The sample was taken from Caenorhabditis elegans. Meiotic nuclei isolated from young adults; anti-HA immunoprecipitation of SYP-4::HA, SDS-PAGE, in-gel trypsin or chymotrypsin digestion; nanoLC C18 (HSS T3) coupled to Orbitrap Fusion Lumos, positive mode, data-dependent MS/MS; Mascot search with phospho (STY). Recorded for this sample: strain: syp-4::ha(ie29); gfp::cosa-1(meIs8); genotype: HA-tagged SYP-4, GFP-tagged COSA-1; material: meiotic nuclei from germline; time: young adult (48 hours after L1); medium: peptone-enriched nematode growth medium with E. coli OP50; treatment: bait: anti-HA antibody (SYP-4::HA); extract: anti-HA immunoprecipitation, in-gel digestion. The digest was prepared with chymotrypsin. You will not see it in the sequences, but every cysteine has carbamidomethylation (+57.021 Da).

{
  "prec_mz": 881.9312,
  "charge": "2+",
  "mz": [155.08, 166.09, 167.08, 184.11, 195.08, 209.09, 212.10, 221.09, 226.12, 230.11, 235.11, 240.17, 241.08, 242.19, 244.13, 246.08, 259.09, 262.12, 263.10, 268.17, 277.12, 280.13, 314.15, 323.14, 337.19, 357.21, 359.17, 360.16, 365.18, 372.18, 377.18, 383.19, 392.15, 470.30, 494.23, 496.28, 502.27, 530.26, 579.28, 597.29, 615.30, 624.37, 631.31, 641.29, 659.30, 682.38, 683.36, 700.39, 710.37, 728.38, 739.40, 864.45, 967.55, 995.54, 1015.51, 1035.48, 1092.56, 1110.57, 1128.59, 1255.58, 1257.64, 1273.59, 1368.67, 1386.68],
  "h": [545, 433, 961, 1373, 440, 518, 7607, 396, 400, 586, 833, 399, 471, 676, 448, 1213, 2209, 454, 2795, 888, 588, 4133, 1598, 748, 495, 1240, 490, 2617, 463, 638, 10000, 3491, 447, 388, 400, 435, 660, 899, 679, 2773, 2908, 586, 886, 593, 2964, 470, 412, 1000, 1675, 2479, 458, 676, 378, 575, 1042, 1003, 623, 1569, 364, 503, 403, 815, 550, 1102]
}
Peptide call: EEIKDLPGLDFEPNF
Confidence in the match: almost certain, 99%
Other possibilities: n/a
Elemental formula: C81H119N17O27 | Monoisotopic mass: 1761.8461 Da | Share of listed intensity explained: 79% | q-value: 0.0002 | Organism: Caenorhabditis elegans | Measured neutral mass: 1761.848 Da
Identified fragments:
mz,ion
166.09,y1
280.13,y2
377.18,y3
1035.48,y9
259.09,b2
372.18,b3
615.30,b5
728.38,b6
995.54,b9
1110.57,b10
1257.64,b11
1386.68,b12
262.12,y2-H2O
263.10,y2-NH3
359.17,y3-H2O
360.16,y3-NH3
241.08,b2-H2O
597.29,b5-H2O
710.37,b6-H2O
864.45,b8-H2O
1092.56,b10-H2O
1368.67,b12-H2O
700.39,a6
967.55,a9
155.08,internal-PG
184.11,internal-PN-CO
212.10,internal-PN
242.19,internal-IK
244.13,internal-KD
268.17,internal-LPG
277.12,internal-FE
357.21,internal-IKD
383.19,internal-DLPG
392.15,internal-DFE
470.30,internal-IKDL
530.26,internal-PGLDF
659.30,internal-PGLDFE